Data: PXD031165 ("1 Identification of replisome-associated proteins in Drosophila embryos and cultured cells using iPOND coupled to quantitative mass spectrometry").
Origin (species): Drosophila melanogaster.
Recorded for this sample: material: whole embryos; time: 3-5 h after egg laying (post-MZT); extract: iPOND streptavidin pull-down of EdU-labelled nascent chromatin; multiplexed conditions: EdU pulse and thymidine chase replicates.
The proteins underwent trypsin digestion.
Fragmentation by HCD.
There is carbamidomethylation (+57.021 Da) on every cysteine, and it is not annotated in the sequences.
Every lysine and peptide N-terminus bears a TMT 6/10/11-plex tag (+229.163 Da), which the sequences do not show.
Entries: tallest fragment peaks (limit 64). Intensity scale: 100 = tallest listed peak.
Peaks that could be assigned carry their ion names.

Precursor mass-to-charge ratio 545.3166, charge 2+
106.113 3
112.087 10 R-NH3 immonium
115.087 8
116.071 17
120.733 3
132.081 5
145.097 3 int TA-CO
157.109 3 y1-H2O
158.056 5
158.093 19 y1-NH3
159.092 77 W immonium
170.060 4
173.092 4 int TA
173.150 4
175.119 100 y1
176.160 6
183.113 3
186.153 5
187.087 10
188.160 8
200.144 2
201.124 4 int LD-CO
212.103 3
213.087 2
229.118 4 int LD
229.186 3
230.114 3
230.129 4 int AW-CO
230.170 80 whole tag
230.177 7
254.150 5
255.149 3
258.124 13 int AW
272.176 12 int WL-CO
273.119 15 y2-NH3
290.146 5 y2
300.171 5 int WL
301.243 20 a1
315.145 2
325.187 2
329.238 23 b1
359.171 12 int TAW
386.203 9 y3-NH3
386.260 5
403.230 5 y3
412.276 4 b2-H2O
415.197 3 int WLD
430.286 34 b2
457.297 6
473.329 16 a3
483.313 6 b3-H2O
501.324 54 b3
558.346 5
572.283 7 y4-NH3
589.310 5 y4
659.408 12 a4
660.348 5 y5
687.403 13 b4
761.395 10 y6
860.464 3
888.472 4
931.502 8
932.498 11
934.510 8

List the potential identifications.
VTAWLDR (confident, 99%)

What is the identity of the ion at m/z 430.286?
You are looking at b2 at m/z 430.286, which corresponds to the first 2 residues (VT), charge 1+.

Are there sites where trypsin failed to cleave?
Zero missed sites.

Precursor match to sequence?
The error is +0.5 ppm, given a calculated m/z of 545.3163.